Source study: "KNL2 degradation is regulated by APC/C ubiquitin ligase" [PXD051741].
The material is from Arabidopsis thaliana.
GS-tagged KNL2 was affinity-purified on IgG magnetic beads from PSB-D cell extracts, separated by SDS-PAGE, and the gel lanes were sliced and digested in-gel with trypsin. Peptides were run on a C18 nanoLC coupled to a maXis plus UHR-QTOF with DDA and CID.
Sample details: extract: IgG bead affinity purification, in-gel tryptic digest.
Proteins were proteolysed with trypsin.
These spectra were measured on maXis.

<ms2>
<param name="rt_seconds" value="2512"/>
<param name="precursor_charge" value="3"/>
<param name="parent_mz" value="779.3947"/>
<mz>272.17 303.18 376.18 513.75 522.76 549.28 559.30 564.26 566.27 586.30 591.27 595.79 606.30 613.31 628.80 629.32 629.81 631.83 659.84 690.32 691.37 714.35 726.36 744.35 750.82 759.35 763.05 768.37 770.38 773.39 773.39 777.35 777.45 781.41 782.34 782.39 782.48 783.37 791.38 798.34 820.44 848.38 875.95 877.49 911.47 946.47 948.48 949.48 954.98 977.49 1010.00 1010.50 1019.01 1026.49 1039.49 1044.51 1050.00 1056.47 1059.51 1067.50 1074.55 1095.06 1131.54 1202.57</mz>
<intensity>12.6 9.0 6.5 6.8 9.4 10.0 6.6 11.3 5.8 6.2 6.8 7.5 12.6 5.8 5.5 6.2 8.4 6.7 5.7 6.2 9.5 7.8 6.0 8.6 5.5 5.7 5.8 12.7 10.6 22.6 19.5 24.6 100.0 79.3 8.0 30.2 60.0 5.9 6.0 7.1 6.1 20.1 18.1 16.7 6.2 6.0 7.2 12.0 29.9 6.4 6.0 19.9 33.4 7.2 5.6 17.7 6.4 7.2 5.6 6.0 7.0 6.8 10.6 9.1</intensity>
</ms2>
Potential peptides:
- WLQSAGLQHLASPVASTGNDQR - very strong, 99%
PTMs: none; Chemical formula: C100H158N32O33; Calculated mass: 2335.1669 Da; Precursor mass error: -2.0 ppm; Matched intensity: 34%; Bonds covered: 11 of 21; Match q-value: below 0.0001; Precursor neutral mass: 2335.162 Da; Order not fixed by the main ion series: W1-L2, G6-L10, P13-V14, T17-D20, Q21-R22
Annotation: 303.18 -> y2; 690.32 -> y6; 777.35 -> y7; 848.38 -> y8; 1044.51 -> y10; 522.76 -> y10^2+; 1131.54 -> y11; 566.27 -> y11^2+; 1202.57 -> y12; 875.95 -> y17^2+; 911.47 -> y18^2+; 954.98 -> y19^2+; 1019.01 -> y20^2+; 586.30 -> b5; 1026.49 -> y10-H2O; 513.75 -> y10-H2O^2+; 946.47 -> y19-NH3^2+; 1010.00 -> y20-H2O^2+; 1010.50 -> y20-NH3^2+; 559.30 -> b10-NH3^2+; 272.17 -> a2; 773.39 -> parent-H2O^3+